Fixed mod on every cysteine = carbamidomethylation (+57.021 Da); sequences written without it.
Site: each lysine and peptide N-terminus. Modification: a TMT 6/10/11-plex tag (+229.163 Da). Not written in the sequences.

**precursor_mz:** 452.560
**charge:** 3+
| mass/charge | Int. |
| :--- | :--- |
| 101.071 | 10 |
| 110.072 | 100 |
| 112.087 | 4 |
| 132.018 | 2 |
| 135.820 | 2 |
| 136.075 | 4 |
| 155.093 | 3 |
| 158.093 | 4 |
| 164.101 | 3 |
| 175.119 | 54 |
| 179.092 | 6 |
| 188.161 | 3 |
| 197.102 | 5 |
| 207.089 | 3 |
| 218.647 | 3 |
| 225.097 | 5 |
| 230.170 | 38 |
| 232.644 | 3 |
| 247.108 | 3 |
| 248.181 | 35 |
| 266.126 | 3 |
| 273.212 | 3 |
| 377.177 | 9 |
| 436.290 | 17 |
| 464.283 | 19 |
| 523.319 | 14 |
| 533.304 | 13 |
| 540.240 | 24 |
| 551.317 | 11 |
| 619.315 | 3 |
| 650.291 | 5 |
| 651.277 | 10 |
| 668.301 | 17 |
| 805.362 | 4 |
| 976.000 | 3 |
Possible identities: {"PHSHQYSDR": "99%"}
Molecular formula: C55[13C]4H87N18[15N]O18 | Bond coverage: 6 of 8 | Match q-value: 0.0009 | Protein: Dual specificity tyrosine-phosphorylation-regulated kinase 1A (DYRK1A, Q13627) | Organism: Homo sapiens | Observed mass: 1354.658 Da | Cleavage: one end was not made by the enzyme | Order not fixed by the main ion series: P1-H2, S7-D8
Fragment ions: imm(Q) at 101.071; imm(H) at 110.072; imm(R-NH3) at 112.087; imm(Y) at 136.075; y_1-NH3 at 158.093; y_1 at 175.119; internal HS-CO at 197.102; internal HS-H2O at 207.089; internal HS at 225.097; tag ion at 230.170; b_2²⁺ at 232.644; internal HQ at 266.126; y_3 at 377.177; a_2 at 436.290; b_2 at 464.283; a_3 at 523.319; b_3-H2O at 533.304; y_4 at 540.240; b_3 at 551.317; y_5-H2O at 650.291; y_5-NH3 at 651.277; y_5 at 668.301; y_6 at 805.362

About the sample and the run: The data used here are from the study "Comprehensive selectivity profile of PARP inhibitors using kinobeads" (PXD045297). The sample was taken from Homo sapiens. Lysate mix (HEK293, K-562, placenta, HepG2) incubated with kinobeads and inhibitor dose series (30 uM start, 5-fold dilution); TMT labelled, no offline fractionation, Orbitrap LC-MS/MS. The enzyme used for digestion was trypsin.